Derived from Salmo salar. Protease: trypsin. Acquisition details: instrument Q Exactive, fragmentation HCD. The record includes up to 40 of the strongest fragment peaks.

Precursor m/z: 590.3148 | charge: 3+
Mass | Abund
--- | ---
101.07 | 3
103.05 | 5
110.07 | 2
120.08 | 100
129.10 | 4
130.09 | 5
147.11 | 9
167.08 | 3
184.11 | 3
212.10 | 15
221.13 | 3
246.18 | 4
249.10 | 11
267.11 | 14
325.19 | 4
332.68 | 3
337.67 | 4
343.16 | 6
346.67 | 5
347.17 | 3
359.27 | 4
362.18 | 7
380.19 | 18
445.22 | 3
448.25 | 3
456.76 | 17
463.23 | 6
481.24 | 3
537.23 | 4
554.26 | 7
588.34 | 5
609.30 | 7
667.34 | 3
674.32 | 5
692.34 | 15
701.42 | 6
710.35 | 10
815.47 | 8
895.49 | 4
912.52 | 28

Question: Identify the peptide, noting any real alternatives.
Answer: EHITQTFPNINDLVK
Estimated probability: 0.99

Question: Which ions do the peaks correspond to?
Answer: {"imm. Q": 101.07, "imm. H": 110.07, "imm. F": 120.08, "y1-H2O": 129.10, "y1-NH3": 130.09, "y1": 147.11, "internal-PN-CO": 184.11, "internal-PN": 212.10, "y2": 246.18, "b2-H2O": 249.10, "b2": 267.11, "internal-PNI": 325.19, "internal-IND": 343.16, "b6-H2O++": 346.67, "y3": 359.27, "b3-H2O": 362.18, "b3": 380.19, "y8-NH3++": 448.25, "y8++": 456.76, "b4-H2O": 463.23, "b4": 481.24, "internal-PNIND": 554.26, "y5": 588.34, "b5": 609.30, "b6-H2O": 692.34, "y6": 701.42, "b6": 710.35, "y7": 815.47, "y8-NH3": 895.49, "y8": 912.52}

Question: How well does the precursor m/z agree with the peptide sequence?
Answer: The mass error is +4.0 ppm, as the calculated m/z is 590.3125.

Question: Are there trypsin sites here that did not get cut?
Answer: Count: 0.